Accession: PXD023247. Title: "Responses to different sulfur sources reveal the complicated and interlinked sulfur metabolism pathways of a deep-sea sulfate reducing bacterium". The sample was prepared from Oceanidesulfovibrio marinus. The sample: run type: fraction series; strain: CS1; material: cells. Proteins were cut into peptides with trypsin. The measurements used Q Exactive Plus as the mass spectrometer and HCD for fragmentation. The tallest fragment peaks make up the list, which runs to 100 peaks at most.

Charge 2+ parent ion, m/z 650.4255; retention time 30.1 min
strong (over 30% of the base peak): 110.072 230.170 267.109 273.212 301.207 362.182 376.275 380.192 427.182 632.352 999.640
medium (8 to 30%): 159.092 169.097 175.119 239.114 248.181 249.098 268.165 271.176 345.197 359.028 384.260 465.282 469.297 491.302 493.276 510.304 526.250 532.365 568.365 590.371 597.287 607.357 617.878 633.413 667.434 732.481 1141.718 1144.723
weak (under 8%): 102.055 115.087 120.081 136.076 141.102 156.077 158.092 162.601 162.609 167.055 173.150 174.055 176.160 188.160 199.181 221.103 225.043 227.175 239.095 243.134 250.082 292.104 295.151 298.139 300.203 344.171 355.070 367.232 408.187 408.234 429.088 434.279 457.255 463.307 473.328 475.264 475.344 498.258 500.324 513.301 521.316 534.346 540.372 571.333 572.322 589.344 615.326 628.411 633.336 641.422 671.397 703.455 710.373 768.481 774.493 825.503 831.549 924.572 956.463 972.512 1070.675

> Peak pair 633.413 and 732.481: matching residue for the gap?
That is a gap of 99.068, so it matches valine (V) (residue mass 99.068).

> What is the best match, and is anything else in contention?
[+229.1629]-APAVVTGVK[+229.1629]
P(correct): 99%

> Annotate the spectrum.
230.170 [tag ion], 268.165 [internal PAV], 273.212 [a1+], 301.207 [b1+], 367.232 [internal PAVV], 376.275 [y1+], 469.297 [b3+], 475.344 [y2+], 500.324 [y8++], 532.365 [y3+], 540.372 [a4+], 568.365 [b4+], 633.413 [y4+], 641.422 [prec-H2O++], 667.434 [b5+], 732.481 [y5+], 768.481 [b6+], 825.503 [b7+], 831.549 [y6+], 924.572 [b8+], 999.640 [y8+]

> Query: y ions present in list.
y1, y2, y3, y4, y5, y6 and y8.

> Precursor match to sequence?
The mass error is +2.8 ppm, as the calculated m/z is 650.4237.

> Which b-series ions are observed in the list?
b1, b3, b4, b5, b6, b7 and b8.

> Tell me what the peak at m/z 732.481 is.
m/z 732.481: y5+, the last 5 residues (VTGVK), charge 1+.